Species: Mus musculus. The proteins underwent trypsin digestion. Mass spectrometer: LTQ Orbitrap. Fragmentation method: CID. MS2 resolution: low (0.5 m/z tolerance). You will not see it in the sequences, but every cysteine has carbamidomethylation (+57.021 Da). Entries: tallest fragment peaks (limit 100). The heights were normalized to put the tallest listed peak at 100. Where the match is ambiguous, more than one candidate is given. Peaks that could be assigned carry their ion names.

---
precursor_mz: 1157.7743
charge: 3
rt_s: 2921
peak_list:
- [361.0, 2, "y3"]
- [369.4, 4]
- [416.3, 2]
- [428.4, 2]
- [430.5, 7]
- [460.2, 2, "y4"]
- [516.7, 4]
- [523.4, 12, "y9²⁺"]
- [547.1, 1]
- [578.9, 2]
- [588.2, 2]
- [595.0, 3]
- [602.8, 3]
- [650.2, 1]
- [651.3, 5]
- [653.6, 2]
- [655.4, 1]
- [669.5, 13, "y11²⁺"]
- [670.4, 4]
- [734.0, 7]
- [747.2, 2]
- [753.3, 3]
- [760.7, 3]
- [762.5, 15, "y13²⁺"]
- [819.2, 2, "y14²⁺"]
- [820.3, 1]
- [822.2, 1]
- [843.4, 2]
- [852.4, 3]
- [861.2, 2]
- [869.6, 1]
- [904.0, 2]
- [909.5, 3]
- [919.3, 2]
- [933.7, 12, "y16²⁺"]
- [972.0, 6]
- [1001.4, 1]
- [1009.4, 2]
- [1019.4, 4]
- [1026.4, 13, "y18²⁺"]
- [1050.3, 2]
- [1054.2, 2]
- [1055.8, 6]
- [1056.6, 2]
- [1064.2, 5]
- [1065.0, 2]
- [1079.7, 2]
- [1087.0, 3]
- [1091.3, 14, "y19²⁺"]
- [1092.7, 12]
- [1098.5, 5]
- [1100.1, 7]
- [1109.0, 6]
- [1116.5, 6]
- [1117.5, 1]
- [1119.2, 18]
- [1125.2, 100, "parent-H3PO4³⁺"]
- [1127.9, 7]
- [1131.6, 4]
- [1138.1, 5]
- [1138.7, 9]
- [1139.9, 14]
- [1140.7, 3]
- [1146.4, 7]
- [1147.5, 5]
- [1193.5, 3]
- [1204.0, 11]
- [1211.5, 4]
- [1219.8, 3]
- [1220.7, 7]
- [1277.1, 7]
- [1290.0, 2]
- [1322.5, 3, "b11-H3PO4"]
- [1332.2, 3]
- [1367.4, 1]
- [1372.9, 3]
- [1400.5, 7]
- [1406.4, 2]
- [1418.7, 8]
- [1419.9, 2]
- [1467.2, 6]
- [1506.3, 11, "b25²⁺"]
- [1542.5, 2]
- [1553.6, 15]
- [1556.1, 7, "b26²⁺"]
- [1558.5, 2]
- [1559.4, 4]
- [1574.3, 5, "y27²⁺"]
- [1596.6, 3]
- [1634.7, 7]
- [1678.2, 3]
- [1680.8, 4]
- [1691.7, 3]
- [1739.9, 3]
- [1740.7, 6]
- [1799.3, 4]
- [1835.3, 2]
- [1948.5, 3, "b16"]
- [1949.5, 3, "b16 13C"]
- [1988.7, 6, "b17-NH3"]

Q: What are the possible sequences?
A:
1) (+42.01)-S(+79.97)DLGS(+79.97)EELEEEGENDLGEYEGERNEVGER (high)

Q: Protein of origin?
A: Radial spoke head 1 homolog (Rsph1, Q8VIG3), residues 2 to 30.

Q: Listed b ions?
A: b16, b25 and b26.

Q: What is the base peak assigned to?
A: You are looking at parent-H3PO4³⁺ at m/z 1125.2, which corresponds to the whole peptide after loss of phosphoric acid.

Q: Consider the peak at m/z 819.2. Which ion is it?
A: m/z 819.2 corresponds to y14²⁺, i.e. the last 14 residues (LGEYEGERNEVGER), charge 2+.